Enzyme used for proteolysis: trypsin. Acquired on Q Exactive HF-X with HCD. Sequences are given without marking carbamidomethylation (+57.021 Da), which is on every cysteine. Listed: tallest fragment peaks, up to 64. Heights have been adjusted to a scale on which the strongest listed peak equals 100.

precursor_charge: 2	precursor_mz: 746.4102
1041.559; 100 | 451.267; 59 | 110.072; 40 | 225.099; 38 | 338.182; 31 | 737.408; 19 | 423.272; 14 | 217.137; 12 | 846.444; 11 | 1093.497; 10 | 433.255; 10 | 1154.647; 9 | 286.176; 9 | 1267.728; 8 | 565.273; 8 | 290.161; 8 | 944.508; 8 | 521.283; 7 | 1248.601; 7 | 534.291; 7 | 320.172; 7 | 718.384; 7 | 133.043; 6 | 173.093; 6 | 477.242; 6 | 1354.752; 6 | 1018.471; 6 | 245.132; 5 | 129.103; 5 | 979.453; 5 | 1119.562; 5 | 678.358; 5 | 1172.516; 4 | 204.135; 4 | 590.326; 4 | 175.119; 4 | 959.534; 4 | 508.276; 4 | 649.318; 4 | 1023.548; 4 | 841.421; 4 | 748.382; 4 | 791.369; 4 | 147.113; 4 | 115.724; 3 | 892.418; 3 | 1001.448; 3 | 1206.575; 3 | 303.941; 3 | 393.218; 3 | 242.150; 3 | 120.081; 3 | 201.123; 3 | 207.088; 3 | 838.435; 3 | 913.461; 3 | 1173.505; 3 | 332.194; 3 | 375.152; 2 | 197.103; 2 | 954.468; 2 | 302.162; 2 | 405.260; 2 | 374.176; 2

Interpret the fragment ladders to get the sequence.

The neutral mass of the precursor (m/z 746.4102, 2+) is 1490.806 Da.

The y-ion series, read from the C-terminus, with a start of 19.018 (water plus a proton):
y1 147.113: +128.095 = K
y2 204.135: +57.022 = G
y3 332.194: +128.059 = Q
y5 534.291: +202.097 = maybe A + M, or T + T; order not shown
y6 649.318: +115.027 = D
y7 748.382: +99.064 = V
y9 944.508: +196.126 = maybe P + V; order not shown
y10 1041.559: +97.051 = P
y11 1154.647: +113.088 = L/I
y12 1267.728: +113.081 = L/I
y13 1354.752: +87.024 = S
Step from the final y ion to the whole peptide (MH+): 137.06 = H

In the b series, reading runs from the N-terminus and begins at a proton (1.007):
b2 225.099: +224.092 = maybe H + S; order not shown
b3 338.182: +113.083 = L/I
b4 451.267: +113.085 = L/I

These singly charged ions give only part of the sequence: HSLLP<196.126>VD<202.097>QGK. Mass does not tell L from I, so L stands for either.

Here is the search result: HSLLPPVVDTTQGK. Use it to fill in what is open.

196.126 Da is PV, whose residues add up to 196.121.
202.097 Da is TT, whose residues add up to 202.095.
Its calculated mass is 1490.809 Da, and the precursor gives 1490.806.

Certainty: firm, 99%
Ion assignments: 110.072 -> H immonium, 129.103 -> y1-H2O, 147.113 -> y1, 197.103 -> a2, 201.123 -> int SL, 204.135 -> y2, 207.088 -> b2-H2O, 225.099 -> b2, 320.172 -> b3-H2O, 332.194 -> y3, 338.182 -> b3, 423.272 -> a4, 433.255 -> b4-H2O, 451.267 -> b4, 508.276 -> int PPVVD, 521.283 -> y10(2+), 534.291 -> y5, 649.318 -> y6, 737.408 -> parent-H2O(2+), 748.382 -> y7, 944.508 -> y9, 1023.548 -> y10-H2O, 1041.559 -> y10, 1154.647 -> y11, 1267.728 -> y12, 1354.752 -> y13